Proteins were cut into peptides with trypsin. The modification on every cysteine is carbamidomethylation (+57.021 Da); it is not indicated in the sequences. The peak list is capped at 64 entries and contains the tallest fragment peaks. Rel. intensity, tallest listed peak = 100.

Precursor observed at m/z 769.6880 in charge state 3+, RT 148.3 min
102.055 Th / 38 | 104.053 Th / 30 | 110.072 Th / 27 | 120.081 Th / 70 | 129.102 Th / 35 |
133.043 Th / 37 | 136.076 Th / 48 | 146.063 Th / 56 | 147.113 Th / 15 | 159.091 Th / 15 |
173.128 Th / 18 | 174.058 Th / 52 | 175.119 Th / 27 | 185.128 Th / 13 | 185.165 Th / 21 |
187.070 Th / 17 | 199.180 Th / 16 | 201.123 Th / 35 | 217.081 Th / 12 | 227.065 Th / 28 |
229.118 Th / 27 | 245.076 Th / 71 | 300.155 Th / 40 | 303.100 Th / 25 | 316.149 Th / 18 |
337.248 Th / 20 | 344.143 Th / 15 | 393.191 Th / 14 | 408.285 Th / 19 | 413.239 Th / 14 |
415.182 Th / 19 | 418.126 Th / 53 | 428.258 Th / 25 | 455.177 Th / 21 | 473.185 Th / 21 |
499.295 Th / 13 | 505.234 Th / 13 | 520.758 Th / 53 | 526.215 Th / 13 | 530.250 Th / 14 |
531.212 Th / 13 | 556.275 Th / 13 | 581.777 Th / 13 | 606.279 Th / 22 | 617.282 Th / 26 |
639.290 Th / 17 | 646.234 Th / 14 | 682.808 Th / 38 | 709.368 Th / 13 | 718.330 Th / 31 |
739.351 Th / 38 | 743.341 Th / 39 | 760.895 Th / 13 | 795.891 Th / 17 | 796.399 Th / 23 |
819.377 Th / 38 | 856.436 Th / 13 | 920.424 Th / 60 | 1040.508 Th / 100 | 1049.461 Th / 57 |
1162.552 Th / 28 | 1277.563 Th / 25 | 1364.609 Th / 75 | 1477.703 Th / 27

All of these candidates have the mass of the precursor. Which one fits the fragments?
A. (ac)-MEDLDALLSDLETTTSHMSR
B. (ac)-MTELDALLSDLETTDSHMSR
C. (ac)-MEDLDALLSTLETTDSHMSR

Option A: (ac)-MEDLDALLSDLETTTSHMSR. b and y ions that find a matching peak: 21 for A, 5 for B and 16 for C.

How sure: 99%
Ion assignments:
Imm-E 102.055
Imm-M 104.053
Imm-H 110.072
a1 146.063
int LS-CO 173.128
b1 174.058
y1 175.119
int AL 185.128
int DA 187.070
int LS 201.123
int ED-CO 217.081
int ED-H2O 227.065
int DL 229.118
int ED 245.076
int LDA 300.155
b2 303.100
int LSD 316.149
int DLD 344.143
y3 393.191
int LDAL 413.239
int DLDA 415.182
b3 418.126
int EDLD 473.185
y4 530.250
b4 531.212
y10(2+) 581.777
y5 617.282
y11(2+) 639.290
b5 646.234
y12(2+) 682.808
y6 718.330
y13(2+) 739.351
y14(2+) 795.891
y14(2+) isotope 796.399
y7 819.377
y8 920.424
y9 1049.461
y10 1162.552
y12 1364.609
y13 1477.703